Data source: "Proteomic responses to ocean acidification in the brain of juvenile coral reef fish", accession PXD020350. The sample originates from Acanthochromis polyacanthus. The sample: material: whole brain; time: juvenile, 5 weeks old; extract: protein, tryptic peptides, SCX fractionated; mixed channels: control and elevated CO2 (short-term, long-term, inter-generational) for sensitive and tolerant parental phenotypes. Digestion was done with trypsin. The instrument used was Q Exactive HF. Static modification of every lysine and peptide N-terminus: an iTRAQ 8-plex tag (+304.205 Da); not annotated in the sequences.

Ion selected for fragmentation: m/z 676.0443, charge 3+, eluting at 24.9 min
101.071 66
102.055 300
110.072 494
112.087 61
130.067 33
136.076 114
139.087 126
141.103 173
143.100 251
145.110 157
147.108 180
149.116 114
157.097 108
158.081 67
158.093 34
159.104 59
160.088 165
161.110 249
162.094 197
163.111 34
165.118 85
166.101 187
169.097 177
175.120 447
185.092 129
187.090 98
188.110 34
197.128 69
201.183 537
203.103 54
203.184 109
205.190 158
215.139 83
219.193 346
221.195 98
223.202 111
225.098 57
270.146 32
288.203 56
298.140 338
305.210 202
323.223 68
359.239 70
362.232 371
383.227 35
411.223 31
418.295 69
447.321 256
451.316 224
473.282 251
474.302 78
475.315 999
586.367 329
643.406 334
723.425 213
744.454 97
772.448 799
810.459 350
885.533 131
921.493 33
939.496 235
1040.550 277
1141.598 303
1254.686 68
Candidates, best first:
  GLPAEITTESHLNAIR | almost certain, 99%
Chemical formula: C81[13C]7H148N25[15N]O28
Mass error: -2.5 ppm
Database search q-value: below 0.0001
Measured neutral mass: 2025.111 Da
Peak labels: [(475.315, "b2+"), (772.448, "b5+"), (110.072, "imm(H)"), (175.120, "y1+"), (362.232, "b1+"), (810.459, "y7+"), (298.140, "int(PAE)"), (643.406, "b4+"), (586.367, "y5+"), (1141.598, "y10+"), (102.055, "imm(E)"), (1040.550, "y9+"), (447.321, "a2+"), (473.282, "y4+"), (939.496, "y8+"), (723.425, "y6+"), (305.210, "cleaved tag"), (169.097, "int(PA)"), (141.103, "int(PA-CO)"), (885.533, "b6+"), (185.092, "int(TT-H2O)"), (744.454, "a5+"), (215.139, "int(IT)"), (359.239, "y3+"), (197.128, "int(IT-H2O)"), (1254.686, "y11+"), (112.087, "imm(R-NH3)"), (225.098, "int(SH)"), (288.203, "y2+"), (203.103, "int(TT)"), (158.093, "y1-NH3+"), (921.493, "y8-H2O+"), (411.223, "int(LPAE)")]